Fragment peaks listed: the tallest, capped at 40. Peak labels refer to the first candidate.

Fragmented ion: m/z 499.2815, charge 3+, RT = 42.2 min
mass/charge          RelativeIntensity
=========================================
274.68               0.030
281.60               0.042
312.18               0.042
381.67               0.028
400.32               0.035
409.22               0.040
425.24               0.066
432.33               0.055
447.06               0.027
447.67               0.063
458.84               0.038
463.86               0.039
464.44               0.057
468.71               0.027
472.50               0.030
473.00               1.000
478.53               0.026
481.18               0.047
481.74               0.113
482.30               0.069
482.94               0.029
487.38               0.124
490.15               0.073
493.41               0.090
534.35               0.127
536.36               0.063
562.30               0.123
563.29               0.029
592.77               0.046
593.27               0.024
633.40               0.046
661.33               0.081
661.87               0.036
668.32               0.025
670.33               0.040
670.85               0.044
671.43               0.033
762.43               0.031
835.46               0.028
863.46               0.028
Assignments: 312.18 -> y2 +HR, 425.24 -> y3 +L, 562.30 -> y4 +H, 762.43 -> y6 +TV, 381.67 -> y6^2, 863.46 -> y7 +T, 432.33 -> y7^2, 481.74 -> y8^2 +V, 534.35 -> b2 +[TMTpro]-ND, 633.40 -> b3 +V, 835.46 -> b5 +TT, 536.36 -> b7^2 +VH, 473.00 -> y8-H2O^2, 661.33 -> y5 or b9^2, 493.41 -> parent-H2O^3, 563.29 -> y4+i
Proposed sequence: [TMTpro]-NDVTTVHLHR
Confidence in the match: high, 99%
Other possibilities: none in contention
Modifications: a TMTpro tag on the N-terminus | Error: -0.1 ppm | Matched intensity: 65% | Backbone bonds with an ion: 7 of 9 | Protein: ATP-grasp domain-containing protein (KY5_4565, A0A291QDP5) | Taxon: Streptomyces formicae | Precursor neutral mass: 1494.823 Da

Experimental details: Taxonomy: Streptomyces formicae. Cleavage enzyme: trypsin. The instrument was Orbitrap Eclipse, and the fragmentation method was CID. MS2 resolution: low (0.5 m/z tolerance).